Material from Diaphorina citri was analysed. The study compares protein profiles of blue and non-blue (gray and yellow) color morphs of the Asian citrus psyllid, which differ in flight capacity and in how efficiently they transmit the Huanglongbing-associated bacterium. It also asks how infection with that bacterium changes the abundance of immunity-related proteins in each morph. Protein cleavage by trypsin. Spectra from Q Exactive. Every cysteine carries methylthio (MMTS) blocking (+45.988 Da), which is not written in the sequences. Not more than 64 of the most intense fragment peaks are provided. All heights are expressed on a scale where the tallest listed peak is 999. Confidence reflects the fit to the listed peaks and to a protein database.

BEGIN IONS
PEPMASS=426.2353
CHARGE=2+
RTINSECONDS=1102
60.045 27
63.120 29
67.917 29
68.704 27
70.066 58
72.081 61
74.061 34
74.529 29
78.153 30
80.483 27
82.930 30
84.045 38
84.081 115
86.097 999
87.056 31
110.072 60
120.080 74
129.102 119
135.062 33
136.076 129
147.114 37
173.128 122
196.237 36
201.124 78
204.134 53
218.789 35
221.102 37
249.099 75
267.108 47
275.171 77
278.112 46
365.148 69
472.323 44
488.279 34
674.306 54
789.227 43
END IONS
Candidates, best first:
  LSYNVAGK: confident, 98%
Modified residues: none
Theoretical neutral mass: 850.4549 Da
Matched intensity: 70%
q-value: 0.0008
Protein: LOW QUALITY PROTEIN: apolipophorins-like (LOC103505251, A0A3Q0IJI9)
Taxon: Diaphorina citri
Annotation:
| m/z | ion |
|---|---|
| 147.114 | y1 |
| 204.134 | y2 |
| 275.171 | y3 |
| 488.279 | y5 |
| 201.124 | b2 |
| 129.102 | y1-H2O |
| 173.128 | a2 |
| 278.112 | internal YN |
| 365.148 | internal SYN |
| 60.045 | imm. S |
| 72.081 | imm. V |
| 84.081 | imm. K-NH3 |
| 86.097 | imm. L/I |
| 87.056 | imm. N |
| 136.076 | imm. Y |